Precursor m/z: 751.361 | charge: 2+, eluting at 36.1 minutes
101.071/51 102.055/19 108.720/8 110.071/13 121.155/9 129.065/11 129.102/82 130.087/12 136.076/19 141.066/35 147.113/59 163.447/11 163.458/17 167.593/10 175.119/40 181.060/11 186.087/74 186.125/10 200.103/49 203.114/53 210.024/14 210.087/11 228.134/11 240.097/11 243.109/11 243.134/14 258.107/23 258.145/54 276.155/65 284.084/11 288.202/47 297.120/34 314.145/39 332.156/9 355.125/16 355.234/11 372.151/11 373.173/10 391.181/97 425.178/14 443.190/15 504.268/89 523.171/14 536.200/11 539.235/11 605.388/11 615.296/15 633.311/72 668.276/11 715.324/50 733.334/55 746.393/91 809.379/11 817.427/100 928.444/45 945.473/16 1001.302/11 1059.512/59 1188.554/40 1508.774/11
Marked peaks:
- y1, 147.11
- y2, 276.16
- y3, 391.18
- y4, 504.27
- y5, 633.31
- y6, 746.39
- y7, 817.43
- y8, 945.47
- b3, 186.09
- b4, 314.15
- b5, 443.19
- y1-H2O, 129.10
- y1-NH3, 130.09
- y2-H2O, 258.15
- y3-H2O, 373.17
- y5-H2O, 615.30
- b4-NH3, 297.12
- b5-H2O, 425.18
- internal GA, 129.07
- internal AQ, 200.10
- internal QE-H2O, 240.10
- internal NQ, 243.11
- internal LE, 243.13
- internal QE, 258.11
- internal QEN, 372.15
- imm. Q, 101.07
- imm. E, 102.06
What it could be: {"GGAQENQALELDEK": "99%"}
Modifications: none
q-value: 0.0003
Observed mass: 1500.707 Da
Residues whose order the peaks leave open: G1-A3

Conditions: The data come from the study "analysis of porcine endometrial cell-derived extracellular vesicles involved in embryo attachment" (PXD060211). organism=Sus scrofa domesticus. Recorded for this sample: strain: primary endometrial cells; material: extracellular vesicles from cell culture medium; medium: DMEM without fetal bovine serum. For digestion, trypsin was used. What were the spectra measured on? Q Exactive.